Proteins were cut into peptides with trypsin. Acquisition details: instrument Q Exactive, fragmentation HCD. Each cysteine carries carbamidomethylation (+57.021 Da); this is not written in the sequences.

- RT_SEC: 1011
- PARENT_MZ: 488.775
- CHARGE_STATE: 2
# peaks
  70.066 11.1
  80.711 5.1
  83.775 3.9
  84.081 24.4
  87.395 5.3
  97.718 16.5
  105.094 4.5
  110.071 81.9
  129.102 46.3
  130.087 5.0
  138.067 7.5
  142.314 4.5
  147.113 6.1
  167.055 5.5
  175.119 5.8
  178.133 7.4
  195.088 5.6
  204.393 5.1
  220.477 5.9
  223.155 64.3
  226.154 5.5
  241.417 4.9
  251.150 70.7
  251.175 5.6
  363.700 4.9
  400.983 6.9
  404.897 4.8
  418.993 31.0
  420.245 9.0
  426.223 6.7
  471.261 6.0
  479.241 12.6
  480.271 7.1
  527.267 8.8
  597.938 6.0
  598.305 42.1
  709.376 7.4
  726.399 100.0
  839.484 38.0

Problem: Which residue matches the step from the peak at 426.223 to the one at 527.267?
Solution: gap=101.044; residue=threonine (T); residue mass=101.048

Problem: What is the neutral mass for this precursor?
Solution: From (m/z − 1.00728) × 2 we get 975.535 Da.

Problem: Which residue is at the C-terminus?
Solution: Arginine (R).

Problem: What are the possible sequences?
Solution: HLKATHGGR
Certainty: 0.99
Competing matches: none

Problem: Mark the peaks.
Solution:
- 175.119: y1
- 426.223: y4
- 527.267: y5
- 598.305: y6
- 726.399: y7
- 363.700: y7²⁺
- 839.484: y8
- 420.245: y8²⁺
- 251.150: b2
- 709.376: y7-NH3
- 223.155: a2
- 195.088: internal HG
- 84.081: K-NH3 immonium
- 110.071: H immonium